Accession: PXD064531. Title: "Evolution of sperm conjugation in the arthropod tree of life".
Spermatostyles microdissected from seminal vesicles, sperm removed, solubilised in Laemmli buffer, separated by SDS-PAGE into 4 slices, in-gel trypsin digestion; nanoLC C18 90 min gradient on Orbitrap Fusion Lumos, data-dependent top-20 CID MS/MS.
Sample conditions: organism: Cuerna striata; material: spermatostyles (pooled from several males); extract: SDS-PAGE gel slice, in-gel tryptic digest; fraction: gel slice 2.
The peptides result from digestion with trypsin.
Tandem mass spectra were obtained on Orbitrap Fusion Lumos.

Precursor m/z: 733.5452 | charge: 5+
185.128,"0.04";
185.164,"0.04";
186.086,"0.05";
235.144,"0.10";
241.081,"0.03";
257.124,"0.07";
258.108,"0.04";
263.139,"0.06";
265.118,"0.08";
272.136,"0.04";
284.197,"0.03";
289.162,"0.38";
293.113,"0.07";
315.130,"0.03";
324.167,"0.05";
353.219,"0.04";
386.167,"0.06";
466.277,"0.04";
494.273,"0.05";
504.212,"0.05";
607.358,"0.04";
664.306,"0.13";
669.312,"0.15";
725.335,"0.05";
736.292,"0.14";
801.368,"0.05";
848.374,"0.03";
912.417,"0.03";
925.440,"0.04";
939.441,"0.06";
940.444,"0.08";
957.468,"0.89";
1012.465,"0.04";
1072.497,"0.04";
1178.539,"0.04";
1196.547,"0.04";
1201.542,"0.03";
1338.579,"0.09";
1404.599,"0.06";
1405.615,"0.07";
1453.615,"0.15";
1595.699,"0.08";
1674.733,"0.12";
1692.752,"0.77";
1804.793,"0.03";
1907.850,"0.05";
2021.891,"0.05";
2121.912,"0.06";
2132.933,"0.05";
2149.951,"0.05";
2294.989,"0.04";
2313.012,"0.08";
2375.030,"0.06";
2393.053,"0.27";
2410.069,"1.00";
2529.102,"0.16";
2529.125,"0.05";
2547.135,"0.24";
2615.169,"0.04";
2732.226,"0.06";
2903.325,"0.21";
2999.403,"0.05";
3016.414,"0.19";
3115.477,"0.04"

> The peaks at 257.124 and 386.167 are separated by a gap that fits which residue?
The match is glutamate (E): gap 129.043, residue mass 129.043.

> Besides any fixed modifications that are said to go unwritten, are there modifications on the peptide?
The answer is no.

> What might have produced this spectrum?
{"AGQEYVLAVSVHPYQNSQPEQHEDHRPYDNR": 0.99}

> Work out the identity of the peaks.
{"int. LA": 185.128, "int. GQ": 186.086, "int. YV-CO": 235.144, "b3+": 257.124, "int. QE": 258.108, "int. YV": 263.139, "int. EY-CO": 265.118, "y2-NH3+": 272.136, "int. VLA": 284.197, "y2+": 289.162, "int. EY": 293.113, "int. GQE": 315.130, "int. SVH": 324.167, "b4+": 386.167, "y5+": 664.306, "int. PEQHED": 736.292, "y7-NH3+": 940.444, "y7+": 957.468, "y8+": 1072.497, "y9+": 1201.542, "y10+": 1338.579, "y12+": 1595.699, "y13-H2O+": 1674.733, "y13+": 1692.752, "y15+": 1907.850, "y16+": 2021.891, "y17-NH3+": 2132.933, "y17+": 2149.951, "y18-H2O+": 2294.989, "y18+": 2313.012, "y19-NH3+": 2393.053, "y19+": 2410.069, "y20-H2O+": 2529.102, "y20+": 2547.135, "y24+": 2903.325, "y25-NH3+": 2999.403, "y25+": 3016.414, "y26+": 3115.477}

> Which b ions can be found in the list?
b3 and b4.

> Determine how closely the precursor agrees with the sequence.
The theoretical value, m/z 733.5450, yields a relative error of +0.3 ppm.